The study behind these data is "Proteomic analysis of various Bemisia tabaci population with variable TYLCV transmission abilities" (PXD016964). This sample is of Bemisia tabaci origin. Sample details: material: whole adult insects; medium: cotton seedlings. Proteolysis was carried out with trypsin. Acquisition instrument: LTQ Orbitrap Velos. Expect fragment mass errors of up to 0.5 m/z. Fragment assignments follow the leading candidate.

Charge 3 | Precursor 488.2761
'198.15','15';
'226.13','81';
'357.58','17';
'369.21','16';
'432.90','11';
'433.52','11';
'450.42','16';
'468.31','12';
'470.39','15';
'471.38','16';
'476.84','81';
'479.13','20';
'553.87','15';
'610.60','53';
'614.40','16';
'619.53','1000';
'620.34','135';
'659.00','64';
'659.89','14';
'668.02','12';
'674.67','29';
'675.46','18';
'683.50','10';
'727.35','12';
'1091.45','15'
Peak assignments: 619.53 y10++, 226.13 b2+, 659.00 b11++, 610.60 y10-H2O++, 674.67 y11-H2O++
Match: PQPFEHLKEPIK 99%
Modified residues: none
Precursor error: +5.8 ppm
Share of listed intensity explained: 72%
From protein: NADH dehydrogenase [ubiquinone] 1 beta subcomplex subunit 4 (BEMITA_LOCUS3239, A0A9P0A5X0)
Protein positions: 3-14
Measured neutral mass: 1461.806 Da
Order not shown by the fragments: P1-Q2, P3-I11